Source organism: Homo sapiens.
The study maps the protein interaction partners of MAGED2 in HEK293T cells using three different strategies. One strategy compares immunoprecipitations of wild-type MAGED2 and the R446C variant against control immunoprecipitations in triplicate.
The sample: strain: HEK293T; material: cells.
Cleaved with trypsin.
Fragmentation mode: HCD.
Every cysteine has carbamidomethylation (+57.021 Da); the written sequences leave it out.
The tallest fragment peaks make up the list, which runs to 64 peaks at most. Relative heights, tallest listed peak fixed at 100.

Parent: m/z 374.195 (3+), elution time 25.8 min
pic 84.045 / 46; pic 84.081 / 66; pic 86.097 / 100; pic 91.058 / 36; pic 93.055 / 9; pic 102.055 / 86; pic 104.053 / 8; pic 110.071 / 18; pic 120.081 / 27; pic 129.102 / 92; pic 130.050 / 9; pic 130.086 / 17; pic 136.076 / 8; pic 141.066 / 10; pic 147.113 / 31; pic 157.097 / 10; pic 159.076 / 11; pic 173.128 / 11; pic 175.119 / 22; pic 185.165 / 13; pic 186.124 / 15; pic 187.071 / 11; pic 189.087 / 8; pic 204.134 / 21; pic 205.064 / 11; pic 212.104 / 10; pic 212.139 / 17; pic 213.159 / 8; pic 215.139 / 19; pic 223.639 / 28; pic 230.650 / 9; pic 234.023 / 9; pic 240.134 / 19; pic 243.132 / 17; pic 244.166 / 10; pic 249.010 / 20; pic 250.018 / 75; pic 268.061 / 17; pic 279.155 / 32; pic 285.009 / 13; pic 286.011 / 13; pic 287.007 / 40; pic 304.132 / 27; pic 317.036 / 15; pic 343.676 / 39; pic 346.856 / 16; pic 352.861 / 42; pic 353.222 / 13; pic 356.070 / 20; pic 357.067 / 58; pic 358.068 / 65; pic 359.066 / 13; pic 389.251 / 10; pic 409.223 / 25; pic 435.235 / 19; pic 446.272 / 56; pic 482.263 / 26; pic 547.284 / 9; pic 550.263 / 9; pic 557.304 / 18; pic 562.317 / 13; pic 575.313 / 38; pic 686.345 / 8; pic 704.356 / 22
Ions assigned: y1 = 147.113, y2 = 204.134, y4 = 389.251, y5 = 446.272, y5^2 = 223.639, y6 = 575.313, y7 = 704.356, y8^2 = 409.223, b2 = 205.064, b3 = 304.132, y1-H2O = 129.102, y1-NH3 = 130.086, y2-H2O = 186.124, y6-H2O = 557.304, y6-H2O^2 = 279.155, y7-H2O = 686.345, y7-H2O^2 = 343.676, b2-CH4SO = 141.066, b3-CH4SO = 240.134, b5-CH4SO = 482.263, prec-CH4SO^3 = 352.861, Imm-E-H2O = 84.045, Imm-K-NH3 = 84.081, Imm-L/I = 86.097, Imm-E = 102.055, Imm-M = 104.053
Match: M(+15.99)GVLEEGGKGK - 0.99
Mods: oxidation on M1; Bonds covered: 8 of 10; Protein: G patch domain-containing protein 4 (GPATCH4, Q5T3I0); Measured neutral mass: 1119.563 Da; Stretches of unproven order: M1-G2, G8-K9